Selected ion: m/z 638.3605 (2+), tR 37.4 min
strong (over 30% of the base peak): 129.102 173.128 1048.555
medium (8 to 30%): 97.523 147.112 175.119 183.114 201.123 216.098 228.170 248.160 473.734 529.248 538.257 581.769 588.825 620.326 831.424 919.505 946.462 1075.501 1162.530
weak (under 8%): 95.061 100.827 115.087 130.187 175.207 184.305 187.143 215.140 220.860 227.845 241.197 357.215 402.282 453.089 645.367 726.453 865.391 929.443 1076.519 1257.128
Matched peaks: 147.11 y1+ +K, 248.16 y2+ +T, 620.33 y5+ +DKE, 919.51 y8+ +SLV, 1048.56 y9+ +E, 588.83 y10++ +K, 228.17 b2+ +VK, 357.22 b3+ +E, 129.10 y1-H2O+
Top candidate: VKESLVDKETK (0.99)
Elemental formula: C55H98N14O20; Matched intensity: 38%; Bonds covered: 6 of 10; Observed mass: 1274.706 Da; Order not shown by the fragments: S4-V6, D7-E9
Apparently also in the isolation window: LSEDGENDKLR, charge 2, m/z 638.31; its peaks: 175.12 y1+, 201.12 b2+, 645.37 y5+, 946.46 y8+, 1075.50 y9+, 1162.53 y10+

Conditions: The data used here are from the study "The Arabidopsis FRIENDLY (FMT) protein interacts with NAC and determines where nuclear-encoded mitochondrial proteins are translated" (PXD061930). This sample is of Arabidopsis thaliana origin. Recorded for this sample: material: seedlings; time: 8 days growth, 6 h biotin labelling; medium: liquid medium; extract: streptavidin-purified biotinylated proteins, on-bead trypsin digest. Proteolytic enzyme: trypsin. Source instrument: Q Exactive Plus.